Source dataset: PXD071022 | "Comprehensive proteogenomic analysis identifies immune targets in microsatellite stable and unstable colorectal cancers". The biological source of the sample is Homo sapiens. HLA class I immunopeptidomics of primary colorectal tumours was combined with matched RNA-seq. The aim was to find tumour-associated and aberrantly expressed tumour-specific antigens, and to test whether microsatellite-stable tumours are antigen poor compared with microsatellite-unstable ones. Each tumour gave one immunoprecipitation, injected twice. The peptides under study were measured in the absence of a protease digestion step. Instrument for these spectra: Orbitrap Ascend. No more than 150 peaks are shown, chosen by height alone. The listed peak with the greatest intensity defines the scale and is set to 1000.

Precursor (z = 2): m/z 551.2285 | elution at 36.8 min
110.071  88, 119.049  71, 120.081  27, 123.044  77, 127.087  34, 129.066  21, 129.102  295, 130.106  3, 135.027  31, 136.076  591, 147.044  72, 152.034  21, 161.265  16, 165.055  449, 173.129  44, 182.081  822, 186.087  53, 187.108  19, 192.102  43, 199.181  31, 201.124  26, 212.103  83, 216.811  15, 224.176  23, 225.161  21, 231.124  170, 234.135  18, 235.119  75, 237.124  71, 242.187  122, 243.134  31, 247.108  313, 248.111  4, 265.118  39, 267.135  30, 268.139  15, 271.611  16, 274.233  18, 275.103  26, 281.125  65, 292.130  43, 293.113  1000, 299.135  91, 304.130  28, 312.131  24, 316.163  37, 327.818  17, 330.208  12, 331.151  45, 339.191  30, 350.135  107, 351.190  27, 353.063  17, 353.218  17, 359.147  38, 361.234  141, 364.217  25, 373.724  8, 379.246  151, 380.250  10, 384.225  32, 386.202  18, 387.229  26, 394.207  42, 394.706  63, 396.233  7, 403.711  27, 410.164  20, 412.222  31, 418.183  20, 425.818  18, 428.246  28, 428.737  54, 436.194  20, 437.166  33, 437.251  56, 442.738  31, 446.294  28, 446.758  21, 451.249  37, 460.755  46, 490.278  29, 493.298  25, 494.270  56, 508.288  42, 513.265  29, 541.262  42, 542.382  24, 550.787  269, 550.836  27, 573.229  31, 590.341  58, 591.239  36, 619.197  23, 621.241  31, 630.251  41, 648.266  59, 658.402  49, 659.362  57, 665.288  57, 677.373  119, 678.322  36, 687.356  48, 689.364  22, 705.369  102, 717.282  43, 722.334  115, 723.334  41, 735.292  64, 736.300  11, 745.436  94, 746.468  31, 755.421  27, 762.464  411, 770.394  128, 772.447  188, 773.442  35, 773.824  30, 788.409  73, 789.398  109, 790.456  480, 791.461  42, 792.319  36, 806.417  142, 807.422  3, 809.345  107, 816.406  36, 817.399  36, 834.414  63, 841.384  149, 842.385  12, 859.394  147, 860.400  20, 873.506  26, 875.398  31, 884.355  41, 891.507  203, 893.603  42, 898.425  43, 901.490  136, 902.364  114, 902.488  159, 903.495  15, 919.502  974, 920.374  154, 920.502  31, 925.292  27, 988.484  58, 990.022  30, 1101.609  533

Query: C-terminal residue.
Tyrosine (Y).

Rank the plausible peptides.
YTDGPGGSGQY [99%]

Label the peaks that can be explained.
136.08 is Y immonium, 182.08 is y1, 212.10 is int(GPG), 237.12 is a2, 247.11 is b2-H2O, 248.11 is b2-H2O 13C, 265.12 is b2, 292.13 is y2-H2O, 293.11 is y2-NH3, 299.14 is int(PGGS), 350.14 is y3-NH3, 437.17 is b4, 573.23 is b6-H2O, 591.24 is b6, 630.25 is b7-H2O, 648.27 is b7, 665.29 is y7, 717.28 is b8-H2O, 735.29 is b8, 736.30 is b8 13C, 792.32 is b9, 902.36 is b10-H2O, 920.37 is b10

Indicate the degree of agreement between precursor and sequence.
The calculated m/z comes out at 551.2278, for an error of +1.3 ppm.

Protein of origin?
Membrane-associated phosphatidylinositol transfer protein 1 (PITPNM1, O00562), residues 48 to 58 (other genes whose proteins hold it: 1).

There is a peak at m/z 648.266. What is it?
Identity of m/z 648.266: b7 - the first 7 residues (YTDGPGG), charge 1+.